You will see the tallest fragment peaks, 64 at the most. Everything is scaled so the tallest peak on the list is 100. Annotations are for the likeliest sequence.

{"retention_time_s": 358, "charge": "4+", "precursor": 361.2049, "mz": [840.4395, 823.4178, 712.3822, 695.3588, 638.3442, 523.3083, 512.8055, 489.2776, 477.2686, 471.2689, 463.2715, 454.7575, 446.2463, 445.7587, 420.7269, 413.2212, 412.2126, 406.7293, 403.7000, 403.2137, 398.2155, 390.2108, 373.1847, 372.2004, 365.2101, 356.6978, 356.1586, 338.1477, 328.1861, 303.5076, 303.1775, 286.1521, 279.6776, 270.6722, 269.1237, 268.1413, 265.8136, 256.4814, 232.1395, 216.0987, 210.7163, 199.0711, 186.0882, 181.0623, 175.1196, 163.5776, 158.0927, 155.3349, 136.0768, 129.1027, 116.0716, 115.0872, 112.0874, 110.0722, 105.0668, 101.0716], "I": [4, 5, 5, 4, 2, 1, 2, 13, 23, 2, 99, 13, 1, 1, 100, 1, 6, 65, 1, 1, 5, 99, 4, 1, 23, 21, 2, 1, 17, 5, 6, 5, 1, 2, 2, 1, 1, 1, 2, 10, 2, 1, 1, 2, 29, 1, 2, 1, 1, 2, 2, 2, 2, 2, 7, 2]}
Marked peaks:
mz,ion
175.1196,y1 +R
303.1775,y2 +Q
390.2108,y3 +S
489.2776,y4 +V
136.0768,b3++ +GGR
270.6722,b5++ +LR
328.1861,b6++ +D
712.3822,b7 +G
356.6978,b7++
840.4395,b8 +Q
420.7269,b8++
477.2686,b9++ +L
158.0927,y1-NH3
286.1521,y2-NH3
372.2004,y3-H2O
373.1847,y3-NH3
471.2689,y4-H2O
523.3083,b5-NH3
638.3442,b6-NH3
695.3588,b7-NH3
823.4178,b8-NH3
412.2126,b8-NH3++
186.0882,int GQ
216.0987,int SQ
101.0716,imm(Q)
112.0874,imm(R-NH3)
Best hit: GGRLRDGQLVSQR
Reliability: almost certain
Mods: none; Precursor error: -0.3 ppm; Bonds covered: 9 of 12; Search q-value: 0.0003; From protein: Prolyl hydroxylase EGLN2 (EGLN2, Q96KS0); Species: Homo sapiens; Order not shown by the fragments: G1-R3, L4-R5

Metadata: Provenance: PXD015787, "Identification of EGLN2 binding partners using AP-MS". The sample is from Homo sapiens. Sample conditions: material: cell lysate GST pull-down; extract: GST affinity purification, tryptic peptides. Proteolytic enzyme: trypsin. Spectra were acquired by HCD fragmentation; the instrument was Q Exactive.